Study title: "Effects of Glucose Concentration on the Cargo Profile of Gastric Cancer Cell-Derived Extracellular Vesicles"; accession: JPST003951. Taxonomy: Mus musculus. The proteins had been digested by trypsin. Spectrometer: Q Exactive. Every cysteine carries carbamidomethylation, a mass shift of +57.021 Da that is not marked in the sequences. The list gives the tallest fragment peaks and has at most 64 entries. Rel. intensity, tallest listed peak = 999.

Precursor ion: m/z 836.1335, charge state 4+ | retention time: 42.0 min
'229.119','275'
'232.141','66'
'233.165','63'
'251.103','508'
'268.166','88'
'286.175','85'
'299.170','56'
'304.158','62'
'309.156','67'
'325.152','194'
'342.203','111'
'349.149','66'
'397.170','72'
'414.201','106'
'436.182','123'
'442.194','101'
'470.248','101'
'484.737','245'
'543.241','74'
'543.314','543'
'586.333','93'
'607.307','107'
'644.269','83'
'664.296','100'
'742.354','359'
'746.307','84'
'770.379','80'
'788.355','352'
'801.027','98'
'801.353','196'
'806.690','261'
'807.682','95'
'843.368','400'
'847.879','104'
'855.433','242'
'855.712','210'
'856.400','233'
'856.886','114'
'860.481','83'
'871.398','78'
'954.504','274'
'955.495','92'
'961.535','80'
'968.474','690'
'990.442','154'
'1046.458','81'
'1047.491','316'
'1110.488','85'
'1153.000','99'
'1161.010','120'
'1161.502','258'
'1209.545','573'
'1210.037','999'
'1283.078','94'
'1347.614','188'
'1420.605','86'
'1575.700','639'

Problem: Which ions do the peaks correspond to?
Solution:
y2	232.141
y4	470.248
y5	607.307
y5++	304.158
y6	770.379
y8	968.474
y8++	484.737
y11	1347.614
y13	1575.700
y13++	788.355
y14++	856.886
y17++	1046.458
y18++	1110.488
y19++	1161.010
y20++	1209.545
y20+++	806.690
y21++	1283.078
y21+++	855.712
b2	251.103
b4	436.182
b6	664.296
y14-H2O++	847.879
LD internal	229.119
GQL internal	299.170
LDI internal	342.203
YGQ internal	349.149
GQLD internal	414.201
PTQD internal	442.194
PTQDT internal	543.241
y20++ M+1	1210.037

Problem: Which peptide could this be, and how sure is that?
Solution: {"SYGQLDIFPTQDTYHPMSEYPTYHTHGR": "high, 99%"}

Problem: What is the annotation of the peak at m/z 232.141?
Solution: The m/z 232.141 peak is y2, meaning the last 2 residues (GR), charge 1+.